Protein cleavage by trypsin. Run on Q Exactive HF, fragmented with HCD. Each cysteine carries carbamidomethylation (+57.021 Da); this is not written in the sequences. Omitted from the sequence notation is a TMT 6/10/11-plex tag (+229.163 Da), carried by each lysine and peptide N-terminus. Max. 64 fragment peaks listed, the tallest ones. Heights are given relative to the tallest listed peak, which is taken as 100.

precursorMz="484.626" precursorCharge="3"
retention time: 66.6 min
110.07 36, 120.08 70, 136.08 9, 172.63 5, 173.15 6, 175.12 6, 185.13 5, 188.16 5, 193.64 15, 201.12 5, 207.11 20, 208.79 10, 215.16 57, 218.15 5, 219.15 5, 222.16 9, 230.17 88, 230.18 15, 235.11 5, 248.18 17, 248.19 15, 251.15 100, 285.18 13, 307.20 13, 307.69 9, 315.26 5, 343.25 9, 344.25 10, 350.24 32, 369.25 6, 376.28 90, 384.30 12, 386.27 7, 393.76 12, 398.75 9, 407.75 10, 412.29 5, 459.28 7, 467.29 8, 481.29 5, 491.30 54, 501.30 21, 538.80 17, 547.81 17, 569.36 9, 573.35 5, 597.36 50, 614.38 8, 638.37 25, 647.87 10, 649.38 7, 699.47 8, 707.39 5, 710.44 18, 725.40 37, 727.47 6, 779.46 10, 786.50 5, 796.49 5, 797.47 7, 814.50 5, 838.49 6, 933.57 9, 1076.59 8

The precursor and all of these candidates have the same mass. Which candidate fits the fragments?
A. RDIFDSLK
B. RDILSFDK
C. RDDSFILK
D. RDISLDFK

Option B. Matched b and y fragment ions: 10 for A, 17 for B, 7 for C and 13 for D.

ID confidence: 99%
Annotation: 120.08 is Imm-F; 193.64 is b1++; 201.12 is LS internal; 207.11 is SF-CO internal; 230.17 is intact tag; 235.11 is SF internal; 251.15 is b2++; 307.69 is b3++; 376.28 is y1; 386.27 is b1; 398.75 is b5-H2O++; 407.75 is b5++; 481.29 is b6++; 491.30 is y2; 501.30 is b2; 538.80 is b7++; 597.36 is b3-NH3; 614.38 is b3; 638.37 is y3; 699.47 is a4; 707.39 is y4-H2O; 710.44 is b4-NH3; 725.40 is y4; 727.47 is b4; 786.50 is a5; 796.49 is b5-H2O; 797.47 is b5-NH3; 814.50 is b5; 838.49 is y5; 1076.59 is b7